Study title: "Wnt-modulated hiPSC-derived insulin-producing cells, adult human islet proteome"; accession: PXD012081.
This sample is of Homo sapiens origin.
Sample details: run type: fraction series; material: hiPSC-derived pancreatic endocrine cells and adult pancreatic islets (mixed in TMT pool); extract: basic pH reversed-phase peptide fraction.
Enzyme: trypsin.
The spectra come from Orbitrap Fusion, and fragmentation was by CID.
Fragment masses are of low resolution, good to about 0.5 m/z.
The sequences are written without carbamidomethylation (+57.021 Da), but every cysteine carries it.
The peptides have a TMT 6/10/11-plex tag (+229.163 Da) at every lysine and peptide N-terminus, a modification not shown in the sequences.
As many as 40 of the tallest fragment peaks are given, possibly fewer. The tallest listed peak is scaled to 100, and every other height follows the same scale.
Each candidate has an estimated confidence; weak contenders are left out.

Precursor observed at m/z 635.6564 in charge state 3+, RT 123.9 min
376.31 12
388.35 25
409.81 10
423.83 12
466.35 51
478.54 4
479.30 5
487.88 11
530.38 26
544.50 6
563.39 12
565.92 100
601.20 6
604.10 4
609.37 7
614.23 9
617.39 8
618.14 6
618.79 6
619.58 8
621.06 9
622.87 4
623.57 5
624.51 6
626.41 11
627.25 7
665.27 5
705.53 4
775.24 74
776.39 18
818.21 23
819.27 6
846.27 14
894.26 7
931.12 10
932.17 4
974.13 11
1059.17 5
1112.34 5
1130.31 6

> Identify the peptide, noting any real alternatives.
1. CEWLIQAPDPYQR | 99%

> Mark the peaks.
* 388.35 = y6++
* 409.81 = b4++
* 423.83 = y7++
* 466.35 = y3 or b5++
* 478.54 = y8-H2O++
* 487.88 = y8++
* 530.38 = b6++
* 563.39 = y4
* 565.92 = b7++
* 614.23 = b8++
* 775.24 = y6
* 776.39 = y6 isotope
* 818.21 = b4
* 819.27 = b4 isotope
* 846.27 = y7
* 931.12 = b5
* 932.17 = b5 isotope
* 974.13 = y8
* 1112.34 = b7-H2O
* 1130.31 = b7